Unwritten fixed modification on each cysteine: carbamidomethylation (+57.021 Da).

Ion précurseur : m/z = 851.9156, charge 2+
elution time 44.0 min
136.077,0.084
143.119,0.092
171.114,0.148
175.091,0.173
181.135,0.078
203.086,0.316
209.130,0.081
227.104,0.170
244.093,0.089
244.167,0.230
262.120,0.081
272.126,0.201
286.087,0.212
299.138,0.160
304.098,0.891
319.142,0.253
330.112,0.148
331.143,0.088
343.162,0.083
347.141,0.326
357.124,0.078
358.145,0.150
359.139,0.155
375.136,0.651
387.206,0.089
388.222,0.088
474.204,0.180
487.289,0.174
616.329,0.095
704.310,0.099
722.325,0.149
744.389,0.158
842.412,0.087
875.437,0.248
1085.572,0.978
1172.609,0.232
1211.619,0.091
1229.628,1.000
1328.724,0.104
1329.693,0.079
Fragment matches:
  244.17 y2
  388.22 y4
  487.29 y5
  616.33 y6
  744.39 y7
  875.44 y8
  1085.57 y10
  1172.61 y11
  1229.63 y12
  304.10 b3
  375.14 b4
  474.20 b5
  1211.62 y12-H2O
  286.09 b3-H2O
  357.12 b4-H2O
  347.14 a4
  143.12 int AV-CO
  171.11 int AV
  175.09 int MA-CO
  203.09 int MA
Possible identities:
- GDMAVGSPLMQEVGSPK (99%)
PTMs: none | Share of listed intensity explained: 72% | Bond coverage: 11 of 16 | Source protein: TBC1 domain family member 25 (TBC1D25, Q3MII6) | Position in protein: 575-591 | Protein's organism: Homo sapiens | Precursor neutral mass: 1701.817 Da | Residues whose order the peaks leave open: G1-M3, P8-L9, G14-S15, P16-K17

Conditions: Derived from Homo sapiens. The spectra were recorded with HCD fragmentation.